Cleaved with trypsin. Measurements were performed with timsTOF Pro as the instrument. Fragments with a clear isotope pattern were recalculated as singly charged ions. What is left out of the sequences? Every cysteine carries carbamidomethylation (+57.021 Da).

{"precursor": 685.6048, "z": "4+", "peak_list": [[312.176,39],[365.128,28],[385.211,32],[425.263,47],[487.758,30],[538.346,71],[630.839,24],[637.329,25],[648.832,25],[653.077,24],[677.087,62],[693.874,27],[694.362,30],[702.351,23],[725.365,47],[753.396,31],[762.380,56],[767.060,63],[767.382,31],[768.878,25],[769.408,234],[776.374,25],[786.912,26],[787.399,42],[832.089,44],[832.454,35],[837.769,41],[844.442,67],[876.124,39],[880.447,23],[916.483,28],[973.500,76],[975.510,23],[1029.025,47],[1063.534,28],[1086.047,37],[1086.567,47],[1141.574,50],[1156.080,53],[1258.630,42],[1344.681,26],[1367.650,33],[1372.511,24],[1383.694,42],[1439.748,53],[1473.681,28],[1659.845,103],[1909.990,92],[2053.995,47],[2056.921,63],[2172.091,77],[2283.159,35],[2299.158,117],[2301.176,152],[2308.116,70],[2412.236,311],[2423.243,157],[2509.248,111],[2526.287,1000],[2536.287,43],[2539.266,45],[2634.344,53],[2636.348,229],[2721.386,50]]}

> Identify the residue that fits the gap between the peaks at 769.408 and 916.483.
gap=147.075; residue=phenylalanine (F); residue mass=147.068

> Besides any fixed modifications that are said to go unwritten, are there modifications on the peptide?
The answer is no.

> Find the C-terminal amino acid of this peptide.
That is arginine (R).

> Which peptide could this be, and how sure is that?
NVNIQNFHISWKDGLGFCALIHR
ID confidence: confident

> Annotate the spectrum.
* 312.176 = y2
* 365.128 = int. GFC
* 385.211 = y6^2
* 425.263 = y3
* 538.346 = y4
* 637.329 = y16^3
* 693.874 = y12^2
* 767.060 = y19^3
* 769.408 = y6
* 786.912 = y13^2
* 916.483 = y7
* 973.500 = y8
* 1029.025 = y17^2
* 1063.534 = b9-NH3
* 1086.047 = y18^2
* 1086.567 = y9
* 1141.574 = y19-NH3^2
* 1258.630 = y11
* 1659.845 = y14
* 1909.990 = y16
* 2299.158 = y19
* 2412.236 = y20
* 2509.248 = y21-NH3
* 2526.287 = y21